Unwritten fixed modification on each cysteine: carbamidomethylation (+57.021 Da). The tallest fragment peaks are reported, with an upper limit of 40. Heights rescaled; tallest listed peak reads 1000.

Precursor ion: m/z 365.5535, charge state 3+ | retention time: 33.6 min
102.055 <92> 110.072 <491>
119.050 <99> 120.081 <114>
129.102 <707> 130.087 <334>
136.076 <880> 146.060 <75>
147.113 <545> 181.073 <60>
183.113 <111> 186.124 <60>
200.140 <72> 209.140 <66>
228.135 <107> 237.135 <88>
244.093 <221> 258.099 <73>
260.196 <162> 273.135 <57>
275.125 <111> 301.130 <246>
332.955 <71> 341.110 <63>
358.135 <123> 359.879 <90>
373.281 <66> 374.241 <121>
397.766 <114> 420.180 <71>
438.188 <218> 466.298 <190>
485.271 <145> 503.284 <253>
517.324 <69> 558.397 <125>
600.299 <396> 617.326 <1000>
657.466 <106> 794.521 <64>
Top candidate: YHHVGKLLK, probability 99%
Calculated monoisotopic mass: 1093.6396 Da
Matched intensity: 59%
Cleavages seen: 7 of 8
Protein match: Membrane-associated progesterone receptor component 1 (PGRMC1, O00264)
Residues: 164-172
Organism: Homo sapiens
Measured neutral mass: 1093.639 Da
Peak identities:
102.055 <92> [?] 110.072 <491> [immonium H]
119.050 <99> [?] 120.081 <114> [?]
129.102 <707> [y1-H2O] 130.087 <334> [y1-NH3]
136.076 <880> [immonium Y] 146.060 <75> [?]
147.113 <545> [y1] 181.073 <60> [?]
183.113 <111> [?] 186.124 <60> [internal GK]
200.140 <72> [?] 209.140 <66> [internal HV-CO]
228.135 <107> [?] 237.135 <88> [internal HV]
244.093 <221> [?] 258.099 <73> [?]
260.196 <162> [y2] 273.135 <57> [a2]
275.125 <111> [internal HH] 301.130 <246> [b2]
332.955 <71> [?] 341.110 <63> [?]
358.135 <123> [?] 359.879 <90> [precursor-NH3+++]
373.281 <66> [y3] 374.241 <121> [?]
397.766 <114> [y7++] 420.180 <71> [b3-H2O]
438.188 <218> [b3] 466.298 <190> [y8++]
485.271 <145> [?] 503.284 <253> [?]
517.324 <69> [?] 558.397 <125> [y5]
600.299 <396> [?] 617.326 <1000> [?]
657.466 <106> [y6] 794.521 <64> [y7]

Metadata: Source organism: Homo sapiens. Sample details: method: Q Exactive, LC-MS/MS. Proteins were subjected to digestion with trypsin. Fragmentation was carried out by HCD.